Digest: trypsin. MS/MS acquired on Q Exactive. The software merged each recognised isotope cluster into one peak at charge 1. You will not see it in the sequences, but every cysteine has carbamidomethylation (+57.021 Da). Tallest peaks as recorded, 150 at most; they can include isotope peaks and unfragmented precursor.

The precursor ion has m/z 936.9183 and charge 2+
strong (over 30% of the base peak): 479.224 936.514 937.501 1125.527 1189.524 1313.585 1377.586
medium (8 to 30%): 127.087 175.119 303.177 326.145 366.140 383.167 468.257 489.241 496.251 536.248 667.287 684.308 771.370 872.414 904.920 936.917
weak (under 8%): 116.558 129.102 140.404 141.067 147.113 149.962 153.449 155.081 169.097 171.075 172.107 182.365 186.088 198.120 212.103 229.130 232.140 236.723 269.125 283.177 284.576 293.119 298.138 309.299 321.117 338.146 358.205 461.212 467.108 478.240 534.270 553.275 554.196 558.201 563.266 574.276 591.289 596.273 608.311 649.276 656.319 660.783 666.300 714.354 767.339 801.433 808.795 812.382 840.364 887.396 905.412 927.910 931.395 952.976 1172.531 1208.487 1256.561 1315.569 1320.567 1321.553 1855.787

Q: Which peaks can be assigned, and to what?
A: 175.119 y1 +R, 232.140 y2 +G, 303.177 y3 +A, 489.241 y5 +GE, 714.354 y7 +PQ, 771.370 y8 +G, 872.414 y9 +T, 1189.524 y12 +P[+15.9949]GM[+15.9949], 1320.567 y13 +M, 660.783 y13^2, 1377.586 y14 +G, 155.081 b2 +GP, 212.103 b3 +G, 269.125 b4 +G, 383.167 b5 +N, 496.251 b6 +I, 553.275 b7 +G, 684.308 b8 +M, 1125.527 y12-CH4SO, 1256.561 y13-CH4SO, 1313.585 y14-CH4SO, 366.140 b5-NH3, 478.240 b6-H2O, 479.224 b6-NH3, 536.248 b7-NH3, 666.300 b8-H2O, 667.287 b8-NH3, 127.087 a2, 468.257 a6, 656.319 a8, 904.920 precursor-CH4SO^2, 927.910 precursor-H2O^2, 936.917 precursor^2, 171.075 int. P[+15.9949]G, 186.088 int. QG, 326.145 int. PGGN

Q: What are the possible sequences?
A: GPGGNIGMP[+15.9949]GM[+15.9949]TGPQGEAGR (near certain)

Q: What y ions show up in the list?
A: y1, y2, y3, y5, y7, y8, y9, y12, y13 and y14.